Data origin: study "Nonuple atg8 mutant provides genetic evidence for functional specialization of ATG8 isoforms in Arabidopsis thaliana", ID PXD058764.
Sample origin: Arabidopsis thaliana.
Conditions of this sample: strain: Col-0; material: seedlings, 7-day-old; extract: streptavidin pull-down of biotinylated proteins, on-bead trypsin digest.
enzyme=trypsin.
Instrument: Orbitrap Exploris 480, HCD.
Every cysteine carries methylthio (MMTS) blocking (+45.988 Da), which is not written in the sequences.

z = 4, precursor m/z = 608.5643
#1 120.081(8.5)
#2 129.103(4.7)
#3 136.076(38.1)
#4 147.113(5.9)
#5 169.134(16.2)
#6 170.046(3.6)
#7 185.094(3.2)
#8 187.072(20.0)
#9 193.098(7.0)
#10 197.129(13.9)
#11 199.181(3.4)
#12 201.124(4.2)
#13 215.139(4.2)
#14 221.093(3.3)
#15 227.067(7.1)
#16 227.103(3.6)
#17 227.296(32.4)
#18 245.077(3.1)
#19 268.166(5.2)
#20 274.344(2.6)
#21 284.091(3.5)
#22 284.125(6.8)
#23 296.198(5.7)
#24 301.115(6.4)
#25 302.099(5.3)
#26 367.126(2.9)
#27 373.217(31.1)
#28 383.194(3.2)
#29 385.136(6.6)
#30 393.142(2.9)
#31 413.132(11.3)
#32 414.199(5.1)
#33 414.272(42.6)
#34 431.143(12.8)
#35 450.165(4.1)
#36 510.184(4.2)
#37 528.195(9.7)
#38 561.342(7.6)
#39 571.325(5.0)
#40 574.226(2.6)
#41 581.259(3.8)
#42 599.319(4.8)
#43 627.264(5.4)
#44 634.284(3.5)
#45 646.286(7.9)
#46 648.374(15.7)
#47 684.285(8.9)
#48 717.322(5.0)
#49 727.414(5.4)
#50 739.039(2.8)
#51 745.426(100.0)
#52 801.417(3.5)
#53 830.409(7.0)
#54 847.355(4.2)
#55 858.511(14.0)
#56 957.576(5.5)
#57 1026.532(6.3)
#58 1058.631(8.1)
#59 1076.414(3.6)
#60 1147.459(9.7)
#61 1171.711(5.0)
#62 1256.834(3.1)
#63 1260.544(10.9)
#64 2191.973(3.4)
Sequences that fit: {"EDGEPVGYNDALITVLPSFPGIK": "90%", "EDGEPVGYNDALISILPSFPGIK": "5%"}
Modifications: none
Theoretical neutral mass: 2430.2319 Da
Explained intensity: 83%
Bonds covered: 18 of 22
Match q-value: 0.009
Measured neutral mass: 2430.228 Da
Fragment annotation (best match): 120.081 immonium F, 129.103 y1-H2O, 136.076 immonium Y, 147.113 y1, 169.134 internal PV-CO, 185.094 internal PS, 187.072 internal GE, 193.098 internal GY-CO, 197.129 internal PV, 201.124 internal TV, 215.139 internal IT, 221.093 internal GY, 227.067 b2-H2O, 227.103 internal EP, 245.077 b2, 268.166 internal PGI, 284.091 b3-H2O, 284.125 internal GEP, 301.115 internal NDA, 302.099 b3, 373.217 y7(2+), 383.194 internal GEPV, 393.142 internal YND, 413.132 b4-H2O, 414.199 internal NDAL, 414.272 y4, 431.143 b4, 450.165 internal GYND, 510.184 b5-H2O, 528.195 b5, 561.342 y5, 599.319 internal PSFPGI, 627.264 b6, 646.286 internal PVGYND, 648.374 y6, 684.285 b7, 727.414 y7-H2O, 745.426 y7, 847.355 b8, 858.511 y8, 957.576 y9, 1058.631 y10, 1076.414 b10, 1147.459 b11, 1171.711 y11, 1260.544 b12